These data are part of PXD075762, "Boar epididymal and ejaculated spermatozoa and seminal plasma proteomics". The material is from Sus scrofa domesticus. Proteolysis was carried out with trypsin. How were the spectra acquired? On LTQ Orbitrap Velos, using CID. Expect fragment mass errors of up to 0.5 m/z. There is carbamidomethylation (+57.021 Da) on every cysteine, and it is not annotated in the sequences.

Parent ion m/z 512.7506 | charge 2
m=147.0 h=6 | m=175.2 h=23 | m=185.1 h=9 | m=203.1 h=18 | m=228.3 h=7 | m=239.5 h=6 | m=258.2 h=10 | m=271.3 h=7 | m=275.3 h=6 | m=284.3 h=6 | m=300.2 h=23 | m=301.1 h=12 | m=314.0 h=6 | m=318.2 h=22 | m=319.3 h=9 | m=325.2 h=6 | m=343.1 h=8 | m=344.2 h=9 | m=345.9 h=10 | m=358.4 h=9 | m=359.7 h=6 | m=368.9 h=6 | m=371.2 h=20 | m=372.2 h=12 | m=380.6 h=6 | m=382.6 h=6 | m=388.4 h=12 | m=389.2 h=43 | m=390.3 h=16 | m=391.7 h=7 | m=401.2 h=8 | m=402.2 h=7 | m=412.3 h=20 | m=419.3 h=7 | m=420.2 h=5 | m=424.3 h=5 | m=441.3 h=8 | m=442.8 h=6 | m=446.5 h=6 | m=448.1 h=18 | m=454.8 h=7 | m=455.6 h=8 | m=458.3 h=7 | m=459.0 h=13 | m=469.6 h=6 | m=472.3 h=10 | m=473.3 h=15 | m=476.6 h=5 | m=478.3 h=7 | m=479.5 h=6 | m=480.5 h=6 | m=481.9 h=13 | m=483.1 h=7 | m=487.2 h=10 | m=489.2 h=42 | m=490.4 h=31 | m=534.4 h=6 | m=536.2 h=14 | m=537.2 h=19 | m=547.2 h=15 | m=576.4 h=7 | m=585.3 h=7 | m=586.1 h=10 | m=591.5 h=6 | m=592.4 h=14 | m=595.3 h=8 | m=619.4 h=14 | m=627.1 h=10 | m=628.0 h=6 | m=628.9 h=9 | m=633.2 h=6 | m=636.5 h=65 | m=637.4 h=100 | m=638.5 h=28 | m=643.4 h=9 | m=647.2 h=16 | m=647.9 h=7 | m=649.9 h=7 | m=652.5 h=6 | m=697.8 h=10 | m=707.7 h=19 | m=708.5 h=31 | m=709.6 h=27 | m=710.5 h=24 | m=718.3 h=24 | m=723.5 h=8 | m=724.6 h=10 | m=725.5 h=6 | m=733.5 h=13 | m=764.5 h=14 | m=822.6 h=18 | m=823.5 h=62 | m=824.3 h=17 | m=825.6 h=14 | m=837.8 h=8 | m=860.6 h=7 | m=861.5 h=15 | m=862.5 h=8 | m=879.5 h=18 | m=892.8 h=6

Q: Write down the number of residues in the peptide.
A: 9 amino acid residues.

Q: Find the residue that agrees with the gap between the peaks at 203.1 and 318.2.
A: Observed difference: 115.1. Matching residue: aspartate (D). Residue mass: 115.0.

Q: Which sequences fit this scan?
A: DSDAFTLQK [firm]

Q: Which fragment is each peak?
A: 275.3 is y2; 388.4 is y3; 489.2 is y4; 636.5 is y5; 822.6 is y7; 203.1 is b2; 318.2 is b3; 389.2 is b4; 536.2 is b5; 637.4 is b6; 258.2 is y2-NH3; 185.1 is b2-H2O; 300.2 is b3-H2O; 860.6 is b8-H2O; 861.5 is b8-NH3; 175.2 is a2; 371.2 is b4-H2O or y3-NH3; 619.4 is b6-H2O or y5-NH3; 638.5 is b6 isotope; 862.5 is b8-NH3 isotope

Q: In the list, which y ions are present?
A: y2, y3, y4, y5 and y7.